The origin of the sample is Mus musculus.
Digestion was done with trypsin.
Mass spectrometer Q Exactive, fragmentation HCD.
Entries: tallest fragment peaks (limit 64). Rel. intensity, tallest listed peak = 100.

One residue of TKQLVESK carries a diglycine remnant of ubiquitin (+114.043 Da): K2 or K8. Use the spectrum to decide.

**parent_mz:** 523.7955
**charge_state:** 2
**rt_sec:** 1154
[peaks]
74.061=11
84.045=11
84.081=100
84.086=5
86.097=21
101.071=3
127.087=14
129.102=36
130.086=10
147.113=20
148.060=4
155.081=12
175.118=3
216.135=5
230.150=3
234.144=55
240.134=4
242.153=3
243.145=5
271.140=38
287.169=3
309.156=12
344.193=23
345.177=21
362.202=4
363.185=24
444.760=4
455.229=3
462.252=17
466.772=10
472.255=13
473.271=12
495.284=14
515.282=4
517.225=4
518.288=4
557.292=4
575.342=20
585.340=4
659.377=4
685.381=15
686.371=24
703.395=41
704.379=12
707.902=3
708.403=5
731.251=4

Checked against y2 at 234.144, y3 at 363.185 and y6 at 703.395: K2 fits, no fit for K8. The modification sits at K2, so the peptide is TK(gg)QLVESK.

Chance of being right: 0.99
Identified fragments: 74.061 is a1, 84.045 is imm. E-H2O, 84.081 is imm. K-NH3, 86.097 is imm. L/I, 101.071 is imm. Q, 129.102 is y1-H2O, 130.086 is y1-NH3, 147.113 is y1, 216.135 is y2-H2O, 234.144 is y2, 344.193 is b2, 345.177 is y3-H2O, 363.185 is y3, 455.229 is b3-NH3, 462.252 is y4, 472.255 is b3, 473.271 is y7++, 515.282 is prec-NH3++, 575.342 is y5, 585.340 is b4, 685.381 is y6-H2O, 686.371 is y6-NH3, 703.395 is y6